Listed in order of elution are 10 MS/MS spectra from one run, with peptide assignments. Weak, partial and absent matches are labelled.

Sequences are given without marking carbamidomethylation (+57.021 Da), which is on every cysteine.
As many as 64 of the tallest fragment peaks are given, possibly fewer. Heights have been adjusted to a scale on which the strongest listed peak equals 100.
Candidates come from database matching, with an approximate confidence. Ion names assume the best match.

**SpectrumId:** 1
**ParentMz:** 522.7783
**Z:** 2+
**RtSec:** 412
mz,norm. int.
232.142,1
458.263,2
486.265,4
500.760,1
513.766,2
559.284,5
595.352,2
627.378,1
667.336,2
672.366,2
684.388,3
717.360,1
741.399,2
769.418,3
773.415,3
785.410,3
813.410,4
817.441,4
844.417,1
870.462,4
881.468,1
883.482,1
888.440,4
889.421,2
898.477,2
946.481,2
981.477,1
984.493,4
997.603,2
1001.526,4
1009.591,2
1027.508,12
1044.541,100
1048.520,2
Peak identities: [(232.142, "y2"), (486.265, "b4"), (513.766, "precursor-H2O^2"), (559.284, "y5"), (667.336, "b6-NH3"), (672.366, "y6"), (773.415, "y7"), (785.410, "a7"), (813.410, "b7"), (888.440, "y8"), (1044.541, "precursor")]
Interpretation: RDTIPTEGR
Confidence: 90%

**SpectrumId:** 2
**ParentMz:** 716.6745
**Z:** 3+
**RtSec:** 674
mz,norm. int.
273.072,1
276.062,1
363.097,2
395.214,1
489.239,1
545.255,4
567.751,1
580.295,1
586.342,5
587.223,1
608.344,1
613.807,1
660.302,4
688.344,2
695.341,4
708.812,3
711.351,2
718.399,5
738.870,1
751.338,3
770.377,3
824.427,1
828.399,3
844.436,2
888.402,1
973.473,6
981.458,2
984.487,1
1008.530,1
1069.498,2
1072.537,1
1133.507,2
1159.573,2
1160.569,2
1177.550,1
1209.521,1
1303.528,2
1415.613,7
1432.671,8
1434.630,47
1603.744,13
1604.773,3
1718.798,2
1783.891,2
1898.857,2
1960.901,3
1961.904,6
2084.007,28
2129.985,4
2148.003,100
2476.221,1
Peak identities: [(545.255, "b5"), (580.295, "b11^2"), (695.341, "precursor-CH4SO^3"), (751.338, "y7"), (888.402, "y8"), (981.458, "y18^2"), (1069.498, "y11-CH4SO"), (1133.507, "y11"), (1159.573, "b11"), (1160.569, "b11 M+1"), (1603.744, "y15"), (1718.798, "y16"), (1898.857, "b18-H2O"), (1961.904, "y18"), (2148.003, "precursor")]
Interpretation: SVDKDPM[Oxidation]LLSGTHVM[Oxidation]EGSGR
Confidence: 90%

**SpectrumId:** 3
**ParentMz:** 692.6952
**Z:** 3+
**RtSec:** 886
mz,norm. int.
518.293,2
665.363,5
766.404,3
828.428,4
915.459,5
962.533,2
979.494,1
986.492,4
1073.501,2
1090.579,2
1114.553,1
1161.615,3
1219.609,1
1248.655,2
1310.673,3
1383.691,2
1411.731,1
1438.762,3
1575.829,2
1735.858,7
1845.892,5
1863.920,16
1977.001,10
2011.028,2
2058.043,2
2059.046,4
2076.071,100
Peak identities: [(518.293, "y4"), (665.363, "y5"), (766.404, "b6"), (828.428, "y6"), (915.459, "y7"), (962.533, "b8"), (986.492, "y8"), (1090.579, "b9"), (1114.553, "y9"), (1161.615, "b10"), (1248.655, "b11"), (1310.673, "y11"), (1438.762, "y12"), (1575.829, "y13"), (1735.858, "y14"), (1845.892, "y15-H2O"), (1863.920, "y15"), (1977.001, "y16"), (2076.071, "precursor")]
Interpretation: VLQCHKPVQASYFETLR
Confidence: 99%

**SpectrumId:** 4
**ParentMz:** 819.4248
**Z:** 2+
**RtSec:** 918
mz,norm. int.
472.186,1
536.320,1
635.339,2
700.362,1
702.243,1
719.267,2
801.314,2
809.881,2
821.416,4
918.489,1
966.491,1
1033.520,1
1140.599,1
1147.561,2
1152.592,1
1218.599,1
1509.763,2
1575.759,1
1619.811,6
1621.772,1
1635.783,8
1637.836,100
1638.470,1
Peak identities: [(536.320, "y4"), (966.491, "y8"), (1152.592, "y10"), (1509.763, "y13"), (1637.836, "precursor")]
Interpretation: KDEISVDSLDFNKK
Confidence: 90%
Apparently also in the isolation window: MDATANDVPSPYEVK, 2+, precursor 818.88. Ions: y5 635.339, b7 719.267, y8 918.489, y9 1033.520, y10 1147.561, y11 1218.599

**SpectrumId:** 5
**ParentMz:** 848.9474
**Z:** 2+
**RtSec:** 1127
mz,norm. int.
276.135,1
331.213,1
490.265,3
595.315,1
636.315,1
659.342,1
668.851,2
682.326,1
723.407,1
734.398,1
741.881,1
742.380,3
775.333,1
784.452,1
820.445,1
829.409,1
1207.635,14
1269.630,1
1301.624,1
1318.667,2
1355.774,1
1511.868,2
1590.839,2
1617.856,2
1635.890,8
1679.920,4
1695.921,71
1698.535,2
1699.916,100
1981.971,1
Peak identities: [(490.265, "b4"), (595.315, "y11-H2O^2"), (659.342, "y12-H2O^2"), (723.407, "y6"), (741.881, "y13^2"), (1207.635, "y11"), (1318.667, "y12-NH3")]
Interpretation: TLFQPQTGTYQTLAK
Confidence: 60%

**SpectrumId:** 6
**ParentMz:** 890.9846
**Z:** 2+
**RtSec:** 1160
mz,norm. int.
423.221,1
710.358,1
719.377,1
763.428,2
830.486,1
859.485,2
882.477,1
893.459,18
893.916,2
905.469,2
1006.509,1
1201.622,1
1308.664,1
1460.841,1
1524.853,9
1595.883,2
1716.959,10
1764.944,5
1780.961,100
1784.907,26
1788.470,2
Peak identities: [(710.358, "b14-NH3^2"), (830.486, "b8"), (882.477, "precursor-NH3^2"), (1201.622, "y11"), (1460.841, "y14-CH4SO"), (1524.853, "y14"), (1595.883, "y15"), (1780.961, "precursor")]
Interpretation: NAAPILHLSGM[Oxidation]DVTVVK
Confidence: 90%

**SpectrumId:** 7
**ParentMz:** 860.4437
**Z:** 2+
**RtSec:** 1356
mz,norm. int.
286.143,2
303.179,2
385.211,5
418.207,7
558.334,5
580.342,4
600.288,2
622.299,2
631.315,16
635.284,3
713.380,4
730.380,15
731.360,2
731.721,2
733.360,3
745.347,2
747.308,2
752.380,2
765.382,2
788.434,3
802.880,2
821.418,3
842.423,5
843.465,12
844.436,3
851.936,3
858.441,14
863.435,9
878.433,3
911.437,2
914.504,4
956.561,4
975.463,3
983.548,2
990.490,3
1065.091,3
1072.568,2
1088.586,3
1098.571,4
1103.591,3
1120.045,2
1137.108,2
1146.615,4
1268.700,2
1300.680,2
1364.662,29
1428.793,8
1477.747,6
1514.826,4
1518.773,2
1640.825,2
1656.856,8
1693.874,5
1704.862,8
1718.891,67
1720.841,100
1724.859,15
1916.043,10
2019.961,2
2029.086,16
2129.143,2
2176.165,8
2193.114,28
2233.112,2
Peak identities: [(303.179, "y2"), (418.207, "y3"), (631.315, "y5"), (730.380, "y6"), (747.308, "b6-NH3"), (843.465, "y7"), (851.936, "precursor-NH3^2"), (956.561, "y8"), (990.490, "b8"), (1103.591, "y9"), (1364.662, "y11"), (1477.747, "y12")]
Interpretation: ELINM[Oxidation]M[Oxidation]LLVNVDQR
Confidence: 99%

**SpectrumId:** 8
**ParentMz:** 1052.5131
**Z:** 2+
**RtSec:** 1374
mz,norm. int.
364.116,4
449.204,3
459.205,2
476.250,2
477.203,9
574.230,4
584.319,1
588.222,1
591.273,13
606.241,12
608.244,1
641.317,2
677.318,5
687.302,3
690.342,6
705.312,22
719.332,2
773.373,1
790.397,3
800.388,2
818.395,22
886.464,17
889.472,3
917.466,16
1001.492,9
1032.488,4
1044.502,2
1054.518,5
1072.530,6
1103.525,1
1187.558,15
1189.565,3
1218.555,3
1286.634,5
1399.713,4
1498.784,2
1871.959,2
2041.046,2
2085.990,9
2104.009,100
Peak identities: [(364.116, "b3"), (449.204, "a4"), (476.250, "y4"), (477.203, "b4"), (591.273, "y5"), (606.241, "b5"), (641.317, "b6-CH4SO"), (677.318, "a6"), (687.302, "b6-H2O"), (690.342, "y6"), (705.312, "b6"), (790.397, "a7"), (800.388, "b7-H2O"), (818.395, "b7"), (886.464, "y8"), (889.472, "a8"), (917.466, "b8"), (1001.492, "y9"), (1032.488, "b9"), (1054.518, "y10-H2O"), (1072.530, "y10"), (1103.525, "b10"), (1187.558, "y11"), (1218.555, "b11"), (1286.634, "y12"), (1399.713, "y13"), (1498.784, "y14"), (2104.009, "precursor")]
Interpretation: SM[Oxidation]EIEVLVDADPVVDNSQK
Confidence: 99%

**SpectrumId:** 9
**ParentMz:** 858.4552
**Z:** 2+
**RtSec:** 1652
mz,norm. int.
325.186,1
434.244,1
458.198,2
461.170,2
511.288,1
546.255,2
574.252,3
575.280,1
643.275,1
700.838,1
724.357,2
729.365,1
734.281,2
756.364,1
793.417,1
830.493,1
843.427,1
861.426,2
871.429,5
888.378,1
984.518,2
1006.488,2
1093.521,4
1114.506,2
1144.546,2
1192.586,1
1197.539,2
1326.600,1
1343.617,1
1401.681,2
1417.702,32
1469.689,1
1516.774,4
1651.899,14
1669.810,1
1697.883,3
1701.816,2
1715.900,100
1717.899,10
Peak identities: [(458.198, "b4"), (1114.506, "b10"), (1197.539, "b11-H2O"), (1326.600, "b12-NH3"), (1343.617, "b12"), (1715.900, "precursor")]
Interpretation: RGEDM[Oxidation]PADILTQILK
Confidence: 60%

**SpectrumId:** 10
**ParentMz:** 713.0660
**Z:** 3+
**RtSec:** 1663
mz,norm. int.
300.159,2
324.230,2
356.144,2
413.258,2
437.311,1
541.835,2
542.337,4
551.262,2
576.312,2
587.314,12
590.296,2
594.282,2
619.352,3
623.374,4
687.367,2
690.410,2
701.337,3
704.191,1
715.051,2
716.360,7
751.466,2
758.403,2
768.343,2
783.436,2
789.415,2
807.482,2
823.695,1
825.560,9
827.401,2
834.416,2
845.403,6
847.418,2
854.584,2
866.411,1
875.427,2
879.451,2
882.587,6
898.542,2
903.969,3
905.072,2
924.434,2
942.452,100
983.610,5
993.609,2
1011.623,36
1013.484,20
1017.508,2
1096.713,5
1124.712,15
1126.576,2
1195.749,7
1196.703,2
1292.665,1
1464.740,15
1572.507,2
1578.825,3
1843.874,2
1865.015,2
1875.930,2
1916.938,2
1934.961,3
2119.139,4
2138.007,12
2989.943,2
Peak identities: [(324.230, "int PLL"), (356.144, "int PEE"), (437.311, "int PLLI"), (587.314, "y5"), (623.374, "int PLLIGE"), (716.360, "y6"), (825.560, "b7"), (827.401, "y7-H2O"), (845.403, "y7"), (854.584, "a8"), (882.587, "b8"), (924.434, "y8-H2O"), (942.452, "y8"), (993.609, "b9-H2O"), (1011.623, "b9"), (1013.484, "y9"), (1096.713, "a10"), (1124.712, "b10"), (1126.576, "y10"), (1195.749, "b11")]
Interpretation: FLKPLLIGELAPEEPSLDR
Confidence: 90%

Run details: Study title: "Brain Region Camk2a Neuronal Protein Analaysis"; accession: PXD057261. The sample was sourced from Mus musculus. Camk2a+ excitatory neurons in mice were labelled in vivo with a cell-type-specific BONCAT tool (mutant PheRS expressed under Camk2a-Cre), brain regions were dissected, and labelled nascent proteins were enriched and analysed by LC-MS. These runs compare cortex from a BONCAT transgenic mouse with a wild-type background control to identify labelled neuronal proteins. Recorded for this sample: extract: BONCAT-labelled protein enrichment (DBCO beads). Protease for the digest: trypsin. The instrument was timsTOF Pro.